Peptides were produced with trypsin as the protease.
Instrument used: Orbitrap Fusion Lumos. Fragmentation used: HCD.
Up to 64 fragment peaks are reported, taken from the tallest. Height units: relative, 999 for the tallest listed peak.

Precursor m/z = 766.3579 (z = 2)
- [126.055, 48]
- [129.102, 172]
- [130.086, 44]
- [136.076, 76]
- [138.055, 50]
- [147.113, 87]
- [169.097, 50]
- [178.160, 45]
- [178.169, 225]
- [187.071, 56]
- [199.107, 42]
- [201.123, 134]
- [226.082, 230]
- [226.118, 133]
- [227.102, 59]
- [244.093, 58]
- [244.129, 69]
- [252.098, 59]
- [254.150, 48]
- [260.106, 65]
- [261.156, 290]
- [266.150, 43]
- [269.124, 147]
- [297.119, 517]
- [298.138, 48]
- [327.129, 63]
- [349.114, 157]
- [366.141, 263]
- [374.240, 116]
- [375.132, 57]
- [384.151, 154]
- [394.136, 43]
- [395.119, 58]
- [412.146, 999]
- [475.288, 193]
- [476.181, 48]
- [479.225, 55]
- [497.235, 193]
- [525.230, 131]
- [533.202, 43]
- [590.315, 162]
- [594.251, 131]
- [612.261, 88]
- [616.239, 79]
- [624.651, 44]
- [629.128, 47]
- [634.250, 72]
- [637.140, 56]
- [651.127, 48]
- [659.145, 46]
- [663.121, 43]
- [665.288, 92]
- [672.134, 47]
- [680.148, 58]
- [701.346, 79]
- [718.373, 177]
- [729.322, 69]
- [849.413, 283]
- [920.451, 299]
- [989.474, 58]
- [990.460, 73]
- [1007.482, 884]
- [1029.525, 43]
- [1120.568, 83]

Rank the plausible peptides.
[-17.0265]-QNADISAMQDTINK
Conf.: confident

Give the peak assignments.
{"b4": 412.146, "y9": 1007.482, "b3": 297.119, "y8": 920.451, "y2": 261.156, "y7": 849.413, "b2": 226.082, "a5": 497.235, "y4": 475.288, "y6": 718.373, "y1-H2O": 129.102, "y5": 590.315, "a4": 384.151, "a3": 269.124, "internal IS": 201.123, "b5": 525.230, "b6-H2O": 594.251, "y3": 374.240, "b7-H2O": 665.288, "b6": 612.261, "y1": 147.113, "y10": 1120.568, "y6-NH3": 701.346, "y9-NH3": 990.460, "y2-NH3": 244.129, "internal MQ": 260.106, "internal QD": 244.093, "y9-H2O": 989.474, "b4-NH3": 395.119, "internal MQD": 375.132, "internal AD": 187.071, "internal MQDT": 476.181, "y1-NH3": 130.086, "b4-H2O": 394.136}